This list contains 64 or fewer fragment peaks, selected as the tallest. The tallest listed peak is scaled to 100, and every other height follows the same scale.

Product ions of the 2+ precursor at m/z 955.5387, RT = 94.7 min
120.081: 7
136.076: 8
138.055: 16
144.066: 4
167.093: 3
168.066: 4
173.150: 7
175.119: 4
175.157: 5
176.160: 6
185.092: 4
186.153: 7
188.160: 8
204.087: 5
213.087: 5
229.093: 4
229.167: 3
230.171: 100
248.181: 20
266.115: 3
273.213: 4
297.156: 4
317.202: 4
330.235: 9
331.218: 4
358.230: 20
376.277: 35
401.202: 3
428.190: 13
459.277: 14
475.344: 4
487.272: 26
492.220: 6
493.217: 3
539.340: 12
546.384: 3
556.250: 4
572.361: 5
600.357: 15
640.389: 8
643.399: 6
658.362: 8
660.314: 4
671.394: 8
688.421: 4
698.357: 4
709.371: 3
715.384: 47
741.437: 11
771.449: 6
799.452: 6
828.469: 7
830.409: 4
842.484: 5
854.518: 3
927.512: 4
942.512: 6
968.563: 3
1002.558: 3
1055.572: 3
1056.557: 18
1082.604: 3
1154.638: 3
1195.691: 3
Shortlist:
  [TMT6plex]-QELDINNITTYK[TMT6plex], probability 0.99
Modified residues: a TMT 6/10/11-plex tag on the N-terminus and a TMT 6/10/11-plex tag on K12
Formula: C79[13C]8H142N18[15N]2O27
Precursor mass error: +3.5 ppm
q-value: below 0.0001
Precursor neutral mass: 1909.063 Da
Peak labels: Y immonium 136.08, internal NN 229.09, cleaved tag 230.17, a1 330.24, b1 358.23, y1 376.28, a2 459.28, b2 487.27, y2 539.34, a3 572.36, b3 600.36, y3 640.39, b4-NH3 698.36, b4 715.38, y4 741.44, b5 828.47, y5 854.52, b6 942.51, y6 968.56, b7 1056.56, y7 1082.60, y8 1195.69

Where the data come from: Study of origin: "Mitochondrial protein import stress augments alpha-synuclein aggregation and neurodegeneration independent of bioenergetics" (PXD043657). The sample derives from Mus musculus. Sample details: material: spinal cord, Triton X-100 insoluble fraction; extract: 0.5% Triton X-100 insoluble fraction. Digestion was done with trypsin. Mass spectrometer: Orbitrap Fusion Lumos.